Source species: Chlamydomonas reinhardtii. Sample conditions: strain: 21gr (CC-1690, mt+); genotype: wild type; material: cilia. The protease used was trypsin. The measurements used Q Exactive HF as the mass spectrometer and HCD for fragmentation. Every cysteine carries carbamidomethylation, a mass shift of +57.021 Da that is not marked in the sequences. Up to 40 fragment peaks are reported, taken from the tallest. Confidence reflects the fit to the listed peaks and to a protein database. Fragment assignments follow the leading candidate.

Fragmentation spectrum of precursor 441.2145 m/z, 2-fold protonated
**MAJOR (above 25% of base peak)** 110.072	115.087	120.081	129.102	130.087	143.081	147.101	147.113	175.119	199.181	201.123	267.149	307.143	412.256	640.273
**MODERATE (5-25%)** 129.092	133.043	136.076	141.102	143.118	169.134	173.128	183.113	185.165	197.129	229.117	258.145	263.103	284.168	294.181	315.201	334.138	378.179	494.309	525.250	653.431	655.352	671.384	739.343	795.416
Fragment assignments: 147.113: y_1 | 307.143: y_2 | 378.179: y_3 | 525.250: y_4 | 640.273: y_5 | 739.343: y_6 | 143.081: b_2 | 129.102: y_1-H2O | 130.087: y_1-NH3 | 115.087: a_2 | 334.138: int(DFA) | 120.081: immonium F | 133.043: immonium C(cam)
Match: AAVDFACK 0.99
PTMs: only the fixed ones
Chemical formula: C38H60N10O12S
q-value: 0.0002
Organism: Chlamydomonas reinhardtii
Residues whose order the peaks leave open: none